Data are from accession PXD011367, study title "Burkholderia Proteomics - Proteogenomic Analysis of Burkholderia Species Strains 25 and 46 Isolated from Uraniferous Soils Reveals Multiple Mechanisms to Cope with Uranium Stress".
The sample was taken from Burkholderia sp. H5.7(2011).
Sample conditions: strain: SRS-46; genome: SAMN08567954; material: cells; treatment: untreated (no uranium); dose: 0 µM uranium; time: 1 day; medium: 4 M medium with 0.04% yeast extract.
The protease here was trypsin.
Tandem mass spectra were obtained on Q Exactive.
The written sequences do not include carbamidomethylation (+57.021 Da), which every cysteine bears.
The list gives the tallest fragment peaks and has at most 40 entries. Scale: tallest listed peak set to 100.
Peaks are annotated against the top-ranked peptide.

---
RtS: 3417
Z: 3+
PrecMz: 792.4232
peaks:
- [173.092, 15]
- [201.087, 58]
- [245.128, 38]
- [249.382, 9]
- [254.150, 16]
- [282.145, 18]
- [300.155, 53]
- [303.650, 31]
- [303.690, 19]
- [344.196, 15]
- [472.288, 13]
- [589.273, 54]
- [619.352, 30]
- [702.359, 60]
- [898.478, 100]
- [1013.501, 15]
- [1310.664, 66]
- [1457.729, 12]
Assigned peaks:
- 173.092: a2
- 201.087: b2
- 245.128: int(FP)
- 282.145: b3-H2O
- 300.155: b3
- 344.196: int(VFP)
- 472.288: int(PFVK)
- 589.273: y5
- 702.359: y6
- 898.478: y8
- 1013.501: y9
- 1310.664: y12
- 1457.729: y13
Peptide call: EAVFPFVKFPTVDPVLGPEMR
Est. probability: 0.90
Mods: none
Formula: C113H171N25O29S
Error: +3.5 ppm
Precursor neutral mass: 2374.248 Da
Residues the ladder does not order: E1-A2, F4-K8, P10-V12, P14-V15, G17-R21